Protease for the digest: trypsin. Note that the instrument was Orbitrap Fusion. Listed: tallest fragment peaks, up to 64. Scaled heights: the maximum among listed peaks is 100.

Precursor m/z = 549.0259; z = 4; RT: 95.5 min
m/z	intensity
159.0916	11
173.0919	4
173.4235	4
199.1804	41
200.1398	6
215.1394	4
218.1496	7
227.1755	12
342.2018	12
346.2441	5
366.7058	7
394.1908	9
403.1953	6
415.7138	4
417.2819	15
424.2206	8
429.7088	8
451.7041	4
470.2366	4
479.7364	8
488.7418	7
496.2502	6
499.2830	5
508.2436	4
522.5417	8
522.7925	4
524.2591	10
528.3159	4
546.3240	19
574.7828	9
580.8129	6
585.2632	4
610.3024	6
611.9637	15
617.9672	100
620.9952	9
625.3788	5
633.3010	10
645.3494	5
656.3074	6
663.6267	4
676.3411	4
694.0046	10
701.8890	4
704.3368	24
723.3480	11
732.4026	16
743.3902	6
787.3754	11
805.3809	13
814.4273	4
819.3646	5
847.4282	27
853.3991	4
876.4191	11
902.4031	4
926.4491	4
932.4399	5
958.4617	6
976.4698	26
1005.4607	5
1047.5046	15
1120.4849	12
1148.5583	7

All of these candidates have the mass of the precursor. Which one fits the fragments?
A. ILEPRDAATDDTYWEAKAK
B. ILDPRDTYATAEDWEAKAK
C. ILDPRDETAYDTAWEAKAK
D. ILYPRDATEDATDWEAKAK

Option: B; peptide: ILDPRDTYATAEDWEAKAK. b and y ions that find a matching peak: 9 for A, 21 for B, 12 for C and 11 for D.

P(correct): 99%
Explained peaks: 159.09: W immonium, 173.09: internal AT, 199.18: a2, 200.14: y2-H2O, 218.15: y2, 227.18: b2, 342.20: b3, 346.24: y3, 366.71: y6^2+, 417.28: y4, 424.22: y7^2+, 470.24: internal PRDT, 479.74: y8-H2O^2+, 488.74: y8^2+, 524.26: y9^2+, 528.32: y5-H2O, 546.32: y5, 574.78: y10^2+, 610.30: y11^2+, 617.97: y16^3+, 633.30: internal PRDTY, 656.31: y17^3+, 694.00: y18^3+, 704.34: internal PRDTYA, 732.40: y6, 847.43: y7, 926.45: y16^2+, 958.46: y8-H2O, 976.47: y8, 1047.50: y9, 1148.56: y10